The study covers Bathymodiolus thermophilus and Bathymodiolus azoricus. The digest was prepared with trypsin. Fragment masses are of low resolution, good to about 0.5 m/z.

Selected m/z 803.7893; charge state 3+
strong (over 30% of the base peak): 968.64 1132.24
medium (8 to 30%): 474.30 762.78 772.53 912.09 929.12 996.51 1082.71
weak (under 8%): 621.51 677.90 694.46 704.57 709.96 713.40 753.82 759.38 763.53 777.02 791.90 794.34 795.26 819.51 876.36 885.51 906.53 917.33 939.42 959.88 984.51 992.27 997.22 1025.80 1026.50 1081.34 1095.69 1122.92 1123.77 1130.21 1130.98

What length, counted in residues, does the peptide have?
It has 24 residues.

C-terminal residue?
K (lysine).

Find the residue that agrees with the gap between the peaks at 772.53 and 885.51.
The spacing comes out at 112.98. That corresponds to leucine or isoleucine (L/I), residue mass 113.08.

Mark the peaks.
y4 = 474.30 | y7 = 772.53 | y8 = 885.51 | y9 = 984.51 | b13++ = 621.51 | b15++ = 713.40 | b16++ = 762.78 | b17++ = 819.51 | b19++ = 912.09 | b20++ = 968.64 | b22++ = 1082.71 | b23++ = 1132.24

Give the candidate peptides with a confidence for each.
1. GNIYLTGHSLGGALAVLNALDIVK [0.99]

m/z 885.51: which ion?
For m/z 885.51, the assignment is y8: the last 8 residues (LNALDIVK), charge 1+.

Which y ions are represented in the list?
y4, y7, y8 and y9.

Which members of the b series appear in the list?
b13, b15, b16, b17, b19, b20, b22 and b23.

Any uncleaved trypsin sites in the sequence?
None were missed.